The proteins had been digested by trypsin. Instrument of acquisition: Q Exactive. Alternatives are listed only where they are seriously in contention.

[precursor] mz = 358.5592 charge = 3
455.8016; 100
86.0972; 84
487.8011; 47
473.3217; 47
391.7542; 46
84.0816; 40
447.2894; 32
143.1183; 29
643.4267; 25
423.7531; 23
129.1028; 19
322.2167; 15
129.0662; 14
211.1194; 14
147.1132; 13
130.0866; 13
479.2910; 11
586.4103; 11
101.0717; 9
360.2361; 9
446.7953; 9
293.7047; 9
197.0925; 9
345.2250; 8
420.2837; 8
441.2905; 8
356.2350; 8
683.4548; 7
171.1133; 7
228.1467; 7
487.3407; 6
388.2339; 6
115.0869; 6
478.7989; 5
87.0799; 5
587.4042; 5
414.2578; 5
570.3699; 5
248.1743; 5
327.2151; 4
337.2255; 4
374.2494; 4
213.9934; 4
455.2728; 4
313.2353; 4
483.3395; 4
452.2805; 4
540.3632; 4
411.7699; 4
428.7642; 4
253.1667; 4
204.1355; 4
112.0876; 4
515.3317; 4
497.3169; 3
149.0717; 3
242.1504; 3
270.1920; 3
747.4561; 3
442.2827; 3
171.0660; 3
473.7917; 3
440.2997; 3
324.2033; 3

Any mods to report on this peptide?
Yes, report oxidation on M5.

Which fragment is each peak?
y1	147.1132
y3	374.2494
y4	487.3407
y6	747.4561
y7++	452.2805
y8++	487.8011
b2	171.1133
b3	327.2151
b4	440.2997
b7++	428.7642
y1-H2O	129.1028
y1-NH3	130.0866
y5-CH4SO	570.3699
y6-CH4SO	683.4548
y7-CH4SO++	420.2837
y8-CH4SO++	455.8016
y8-NH3++	479.2910
b8-H2O++	455.2728
a2	143.1183
p-CH4SO+++	337.2255
K-NH3 immonium	84.0816
L/I immonium	86.0972
R-NH3 immonium	112.0876

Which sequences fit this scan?
1. VARLM[+15.9949]IRAK - 0.99